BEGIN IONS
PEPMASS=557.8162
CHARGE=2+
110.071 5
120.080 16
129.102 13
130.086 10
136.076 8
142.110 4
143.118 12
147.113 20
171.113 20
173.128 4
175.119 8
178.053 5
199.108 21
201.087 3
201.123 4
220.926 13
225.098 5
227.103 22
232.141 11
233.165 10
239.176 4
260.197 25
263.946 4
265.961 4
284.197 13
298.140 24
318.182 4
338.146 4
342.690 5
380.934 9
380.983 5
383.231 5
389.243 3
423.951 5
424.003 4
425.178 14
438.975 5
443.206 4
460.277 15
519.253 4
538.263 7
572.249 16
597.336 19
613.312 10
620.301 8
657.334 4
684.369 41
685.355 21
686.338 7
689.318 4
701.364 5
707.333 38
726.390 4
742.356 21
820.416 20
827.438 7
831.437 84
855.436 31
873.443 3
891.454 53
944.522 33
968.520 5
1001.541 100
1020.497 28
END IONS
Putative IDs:
#1 IGLFSHAEIK (99%)
Theoretical neutral mass: 1113.6182 Da | Precursor error: -0.4 ppm | Share of listed intensity explained: 54% | Species: Mus musculus | Neutral mass: 1113.618 Da
Peak labels: 110.071 [immonium H], 120.080 [immonium F], 129.102 [y1-H2O], 130.086 [y1-NH3], 143.118 [a2], 147.113 [y1], 171.113 [b2], 201.087 [AE internal], 225.098 [SH internal], 260.197 [y2], 284.197 [b3], 318.182 [GLF internal], 338.146 [HAE internal], 342.690 [y6^2+], 389.243 [y3], 425.178 [SHAE internal], 443.206 [FSHA internal], 460.277 [y4], 597.336 [y5], 684.369 [y6], 726.390 [b7], 827.438 [a8], 831.437 [y7], 855.436 [b8], 944.522 [y8], 968.520 [b9], 1001.541 [y9]

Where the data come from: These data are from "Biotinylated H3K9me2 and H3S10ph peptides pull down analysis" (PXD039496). Sampled organism(s): Mus musculus. Experimental condition: strain: EGFP-SSC cell line; material: spermatogonial stem cell lysate; treatment: H3S10ph peptide bait; time: 48 h differentiation co-culture; extract: biotin-streptavidin peptide pull-down, on-bead digest. The enzyme used for digestion was trypsin. Instrument = Orbitrap Fusion Lumos. These are deconvoluted peaks, so an ion of higher charge, the precursor included, can appear at its 1+ m/z.